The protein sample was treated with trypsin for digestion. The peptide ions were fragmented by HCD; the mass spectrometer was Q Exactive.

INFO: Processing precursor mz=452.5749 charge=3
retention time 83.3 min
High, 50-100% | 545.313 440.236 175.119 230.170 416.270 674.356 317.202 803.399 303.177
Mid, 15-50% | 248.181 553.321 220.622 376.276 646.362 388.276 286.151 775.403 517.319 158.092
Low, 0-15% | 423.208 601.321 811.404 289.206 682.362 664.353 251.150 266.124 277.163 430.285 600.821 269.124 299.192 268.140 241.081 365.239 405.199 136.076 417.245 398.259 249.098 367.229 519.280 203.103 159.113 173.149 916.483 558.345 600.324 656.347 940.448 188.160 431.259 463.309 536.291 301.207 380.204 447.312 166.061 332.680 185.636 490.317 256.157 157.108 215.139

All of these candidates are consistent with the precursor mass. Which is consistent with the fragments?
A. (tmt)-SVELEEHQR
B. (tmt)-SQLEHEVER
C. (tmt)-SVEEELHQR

Option C, (tmt)-SVEEELHQR. For the b and y ions, the match counts are 10 for A, 3 for B and 15 for C.

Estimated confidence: secure
Identified fragments:
- 175.119: y1
- 303.177: y2
- 440.236: y3
- 220.622: y3²⁺
- 553.321: y4
- 277.163: y4²⁺
- 682.362: y5
- 811.404: y6
- 940.448: y7
- 317.202: b1
- 416.270: b2
- 545.313: b3
- 674.356: b4
- 803.399: b5
- 916.483: b6
- 157.108: y1-H2O
- 158.092: y1-NH3
- 286.151: y2-NH3
- 423.208: y3-NH3
- 536.291: y4-NH3
- 664.353: y5-H2O
- 332.680: y5-H2O²⁺
- 398.259: b2-H2O
- 656.347: b4-H2O
- 289.206: a1
- 388.276: a2
- 517.319: a3
- 646.362: a4
- 775.403: a5
- 251.150: internal LH
- 266.124: internal HQ
- 230.170: intact tag